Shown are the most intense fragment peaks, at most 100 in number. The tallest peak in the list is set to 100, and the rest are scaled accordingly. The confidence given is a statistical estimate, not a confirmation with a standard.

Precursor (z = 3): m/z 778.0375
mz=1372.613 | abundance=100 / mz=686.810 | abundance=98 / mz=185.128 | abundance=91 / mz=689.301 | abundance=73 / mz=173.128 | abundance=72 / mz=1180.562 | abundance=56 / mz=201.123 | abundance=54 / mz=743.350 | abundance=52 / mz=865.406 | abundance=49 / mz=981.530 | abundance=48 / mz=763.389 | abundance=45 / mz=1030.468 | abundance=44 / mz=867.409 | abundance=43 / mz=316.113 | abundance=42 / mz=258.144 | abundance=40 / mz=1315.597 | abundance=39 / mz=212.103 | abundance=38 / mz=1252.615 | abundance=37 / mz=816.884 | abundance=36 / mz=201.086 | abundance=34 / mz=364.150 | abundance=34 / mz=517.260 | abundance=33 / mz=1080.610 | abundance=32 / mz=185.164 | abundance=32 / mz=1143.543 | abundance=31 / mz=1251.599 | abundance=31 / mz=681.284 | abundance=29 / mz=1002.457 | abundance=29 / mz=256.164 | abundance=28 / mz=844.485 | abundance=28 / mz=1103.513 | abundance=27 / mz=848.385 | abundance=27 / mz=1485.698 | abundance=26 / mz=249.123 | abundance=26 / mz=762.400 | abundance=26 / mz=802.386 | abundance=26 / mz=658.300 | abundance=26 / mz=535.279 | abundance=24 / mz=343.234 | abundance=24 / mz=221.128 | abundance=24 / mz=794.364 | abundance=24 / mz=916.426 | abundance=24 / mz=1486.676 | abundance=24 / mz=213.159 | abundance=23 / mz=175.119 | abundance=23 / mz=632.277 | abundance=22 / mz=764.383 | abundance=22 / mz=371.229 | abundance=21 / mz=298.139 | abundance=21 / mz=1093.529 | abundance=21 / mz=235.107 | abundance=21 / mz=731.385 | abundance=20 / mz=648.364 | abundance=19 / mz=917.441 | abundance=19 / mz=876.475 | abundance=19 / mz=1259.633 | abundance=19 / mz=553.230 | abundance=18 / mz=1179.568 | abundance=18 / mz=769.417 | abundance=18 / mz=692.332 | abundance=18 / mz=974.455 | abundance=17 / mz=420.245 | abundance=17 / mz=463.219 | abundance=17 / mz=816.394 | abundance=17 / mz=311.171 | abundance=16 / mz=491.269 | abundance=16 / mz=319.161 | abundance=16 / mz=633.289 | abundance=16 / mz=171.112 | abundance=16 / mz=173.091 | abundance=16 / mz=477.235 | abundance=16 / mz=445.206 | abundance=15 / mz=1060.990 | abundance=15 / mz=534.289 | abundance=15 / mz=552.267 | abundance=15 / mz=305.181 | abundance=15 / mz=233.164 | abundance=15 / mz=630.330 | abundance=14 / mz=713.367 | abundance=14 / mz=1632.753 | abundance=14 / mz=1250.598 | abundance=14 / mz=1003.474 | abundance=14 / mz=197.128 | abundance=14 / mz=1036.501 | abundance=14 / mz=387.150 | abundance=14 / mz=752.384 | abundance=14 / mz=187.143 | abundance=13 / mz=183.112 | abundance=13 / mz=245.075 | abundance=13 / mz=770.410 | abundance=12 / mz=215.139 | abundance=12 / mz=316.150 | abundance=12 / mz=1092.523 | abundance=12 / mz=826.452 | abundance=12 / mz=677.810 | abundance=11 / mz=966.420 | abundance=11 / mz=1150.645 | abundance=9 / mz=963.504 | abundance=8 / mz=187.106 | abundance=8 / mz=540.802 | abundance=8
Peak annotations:
- 319.161: y3 +GDK
- 553.230: y5 +AM[+31.9898]
- 681.284: y6 +Q
- 794.364: y7 +I
- 865.406: y8 +A
- 1002.457: y9 +H
- 1103.513: y10 +T
- 1315.597: y12 +PD
- 658.300: y12^2+
- 1372.613: y13 +G
- 686.810: y13^2+
- 1485.698: y14 +I
- 743.350: y14^2+
- 1632.753: y15 +F
- 816.884: y15^2+
- 867.409: y16^2+ +T
- 974.455: y18^2+ +DV
- 185.128: b2 +LA
- 256.164: b3 +A
- 848.385: y8-17
- 677.810: y13-18^2+
- 1030.468: y19-17^2+
- 917.441: b18-17^2+
- 298.139: internal-DVT-18
- 316.113: internal-AED
- 316.150: internal-DVT
- 387.150: internal-AAED
- 463.219: internal-DVTF
Candidate: LAAEDVTFIGPDTHAIQAM[+31.9898]GDK
Probability correct: 90%
PTMs: dioxidation on M19
Precursor error: -6.3 ppm
Share of listed intensity explained: 37%
Cleavages seen: 15 of 21
Source protein: Propionyl-CoA carboxylase alpha chain, mitochondrial (Pcca, Q91ZA3)
Precursor neutral mass: 2331.091 Da

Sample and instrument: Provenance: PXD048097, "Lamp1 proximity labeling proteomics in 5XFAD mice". Material from Mus musculus was analysed. Experimental condition: treatment: proximity labeling with Lamp1 bait. The enzyme used for digestion was trypsin. The measurements used Q Exactive as the mass spectrometer and HCD for fragmentation.